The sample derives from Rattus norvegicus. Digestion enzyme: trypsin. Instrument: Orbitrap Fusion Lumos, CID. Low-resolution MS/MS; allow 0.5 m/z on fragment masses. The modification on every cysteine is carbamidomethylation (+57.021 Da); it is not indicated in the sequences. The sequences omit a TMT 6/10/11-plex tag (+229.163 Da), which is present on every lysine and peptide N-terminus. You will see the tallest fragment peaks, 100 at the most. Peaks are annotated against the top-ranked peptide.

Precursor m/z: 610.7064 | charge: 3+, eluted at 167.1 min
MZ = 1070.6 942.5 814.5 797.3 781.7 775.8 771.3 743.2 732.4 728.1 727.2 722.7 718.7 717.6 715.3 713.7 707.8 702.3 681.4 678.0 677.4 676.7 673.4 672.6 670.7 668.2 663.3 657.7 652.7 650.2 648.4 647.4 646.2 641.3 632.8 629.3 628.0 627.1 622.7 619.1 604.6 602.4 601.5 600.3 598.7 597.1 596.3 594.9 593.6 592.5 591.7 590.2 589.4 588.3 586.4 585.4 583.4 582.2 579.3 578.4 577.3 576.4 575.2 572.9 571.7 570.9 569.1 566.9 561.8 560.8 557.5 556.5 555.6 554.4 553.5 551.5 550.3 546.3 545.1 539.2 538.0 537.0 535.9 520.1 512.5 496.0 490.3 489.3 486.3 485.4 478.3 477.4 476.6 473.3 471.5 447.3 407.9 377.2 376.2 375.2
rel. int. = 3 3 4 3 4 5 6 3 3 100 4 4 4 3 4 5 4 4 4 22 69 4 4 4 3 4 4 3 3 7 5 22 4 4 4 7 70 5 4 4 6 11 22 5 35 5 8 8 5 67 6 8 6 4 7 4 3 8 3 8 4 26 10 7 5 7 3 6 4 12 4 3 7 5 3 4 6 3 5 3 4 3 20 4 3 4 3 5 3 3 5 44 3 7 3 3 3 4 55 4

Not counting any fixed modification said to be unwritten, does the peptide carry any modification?
Nope.

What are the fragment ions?
- 376.2: y1
- 477.4: y2
- 576.4: y3
- 647.4: y4
- 814.5: b6
- 942.5: b7
- 1070.6: b8
- 535.9: b8++
- 592.5: b9++
- 628.0: b10++
- 677.4: b11++
- 728.1: b12++
- 377.2: y1 13C
- 478.3: y2 13C
- 577.3: y3 13C
- 648.4: y4 13C

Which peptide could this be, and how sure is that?
ILGSDVQQIAVTK 99%

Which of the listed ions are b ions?
b6, b7, b8, b9, b10, b11 and b12.

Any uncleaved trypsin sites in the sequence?
No site was missed.

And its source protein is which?
Plasminogen (Plg, Q01177), residues 646 to 658.